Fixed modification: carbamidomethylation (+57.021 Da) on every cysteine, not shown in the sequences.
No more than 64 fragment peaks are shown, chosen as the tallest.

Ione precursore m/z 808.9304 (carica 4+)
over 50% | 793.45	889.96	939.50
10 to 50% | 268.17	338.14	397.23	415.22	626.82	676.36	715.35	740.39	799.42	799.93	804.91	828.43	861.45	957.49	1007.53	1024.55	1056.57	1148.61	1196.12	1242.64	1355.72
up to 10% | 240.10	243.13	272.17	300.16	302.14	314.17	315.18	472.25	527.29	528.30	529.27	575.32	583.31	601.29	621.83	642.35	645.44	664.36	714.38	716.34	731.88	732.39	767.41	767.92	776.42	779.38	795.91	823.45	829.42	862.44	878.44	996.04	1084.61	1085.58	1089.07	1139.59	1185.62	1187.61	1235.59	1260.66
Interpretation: LTAEIWKDVEGIVGLEQVSSLGDGPPGGRPR
Chance of being right: 99%
Modifications: none
Chemical formula: C142H230N40O46
Calculated monoisotopic mass: 3231.6888 Da
Precursor error: +1.1 ppm
Share of listed intensity explained: 73%
Bond coverage: 17 of 30
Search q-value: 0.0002
Organism: Homo sapiens
Order taken from the database: L1-E4, D8-V9, S20-D23, G24-R29, P30-R31
Peak annotations: int. EI = 243.13, b3-18 = 268.17, y2 = 272.17, int. EGI = 300.16, int. TAE = 302.14, int. AEI = 314.17, int. WK = 315.18, y8^2 = 397.23, b4 = 415.22, b5 = 528.30, y12^2 = 583.31, b11^2 = 621.83, y13^2 = 626.82, y20^3 = 664.36, y14^2 = 676.36, b6 = 714.38, y15-17^2 = 731.88, y15^2 = 740.39, y8-17 = 776.42, y8 = 793.45, y16-18^2 = 795.91, y16^2 = 804.91, y17^2 = 861.45, y18^2 = 889.96, y19^2 = 939.50, y20^2 = 996.04, y21^2 = 1024.55, b9 = 1056.57, y22^2 = 1089.07, b10 = 1185.62, y24-17^2 = 1187.61, y24^2 = 1196.12, b11 = 1242.64, b12 = 1355.72

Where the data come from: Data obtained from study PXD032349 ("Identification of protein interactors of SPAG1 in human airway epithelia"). Sample from Homo sapiens. The peptides result from digestion with trypsin. Run on Q Exactive HF, fragmented with HCD.